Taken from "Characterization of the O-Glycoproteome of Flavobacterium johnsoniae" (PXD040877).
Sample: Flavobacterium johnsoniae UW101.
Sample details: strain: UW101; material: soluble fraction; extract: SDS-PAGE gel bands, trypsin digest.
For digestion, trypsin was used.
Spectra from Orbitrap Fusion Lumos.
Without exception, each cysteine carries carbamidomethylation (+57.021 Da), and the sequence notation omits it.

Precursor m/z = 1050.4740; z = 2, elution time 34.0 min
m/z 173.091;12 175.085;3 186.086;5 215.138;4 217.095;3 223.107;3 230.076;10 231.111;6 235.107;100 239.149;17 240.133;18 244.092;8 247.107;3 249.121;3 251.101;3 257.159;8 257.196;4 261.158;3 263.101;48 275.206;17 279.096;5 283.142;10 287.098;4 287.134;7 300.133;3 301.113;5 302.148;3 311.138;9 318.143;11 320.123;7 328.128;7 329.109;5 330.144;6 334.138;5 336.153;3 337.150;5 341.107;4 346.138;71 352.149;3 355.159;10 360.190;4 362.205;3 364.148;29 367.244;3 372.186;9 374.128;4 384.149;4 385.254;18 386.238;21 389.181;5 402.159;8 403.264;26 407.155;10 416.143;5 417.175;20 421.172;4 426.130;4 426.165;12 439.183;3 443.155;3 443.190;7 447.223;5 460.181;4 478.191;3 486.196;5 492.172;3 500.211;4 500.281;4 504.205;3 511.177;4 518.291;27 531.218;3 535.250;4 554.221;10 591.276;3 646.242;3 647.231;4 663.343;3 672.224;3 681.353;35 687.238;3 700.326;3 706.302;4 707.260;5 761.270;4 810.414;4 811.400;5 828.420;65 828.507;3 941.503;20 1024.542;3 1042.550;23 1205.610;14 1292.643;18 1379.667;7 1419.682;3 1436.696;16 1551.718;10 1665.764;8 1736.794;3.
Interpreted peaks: 275.206: y(2), 403.264: y(3), 518.291: y(4), 681.353: y(5), 828.420: y(6), 941.503: y(7), 1042.550: y(8), 1205.610: y(9), 1292.643: y(10), 1379.667: y(11), 1436.696: y(12), 1551.718: y(13), 1665.764: y(14), 1736.794: y(15), 263.101: b(2), 364.148: b(3), 257.196: y(2)-H2O, 385.254: y(3)-H2O, 386.238: y(3)-NH3, 500.281: y(4)-H2O, 663.343: y(5)-H2O, 810.414: y(6)-H2O, 811.400: y(6)-NH3, 1024.542: y(8)-H2O, 1419.682: y(12)-NH3, 346.138: b(3)-H2O, 417.175: b(4)-H2O, 531.218: b(5)-H2O, 646.242: b(6)-H2O, 647.231: b(6)-NH3, 235.107: a(2), 336.153: a(3), 173.091: internal TA, 186.086: internal AN, 215.138: internal TI, 223.107: internal SY-CO, 230.076: internal ND, 231.111: internal FT-H2O, 244.092: internal DQ, 249.121: internal FT, 251.101: internal SY, 257.159: internal QK, 261.158: internal IF, 279.096: internal YD, 283.142: internal FY-CO, 287.098: internal NDG, 287.134: internal TAN, 301.113: internal AND, 311.138: internal FY, 334.138: internal SYT-H2O, 352.149: internal SYT, 362.205: internal TIF, 372.186: internal DQK, 374.128: internal NDGS, 402.159: internal TAND, 407.155: internal YDQ, 426.165: internal FYD, 439.183: internal SSYT, 535.250: internal YDQK, 554.221: internal FYDQ
Proposed peptide: DFTANDGSSYTIFYDQKK (prob. 0.99)
Formula: C94H134N22O33 | Monoisotopic mass: 2098.9484 Da | Mass error: -7.1 ppm | Matched intensity: 80% | Bond coverage: 15 of 17 | Protein: Antitoxin component YwqK of YwqJK toxin-antitoxin module (Fjoh_2385, A5FHA6) | Residues: 77-94 | Species: Flavobacterium johnsoniae | Measured neutral mass: 2098.933 Da | Residues the ladder does not order: D1-F2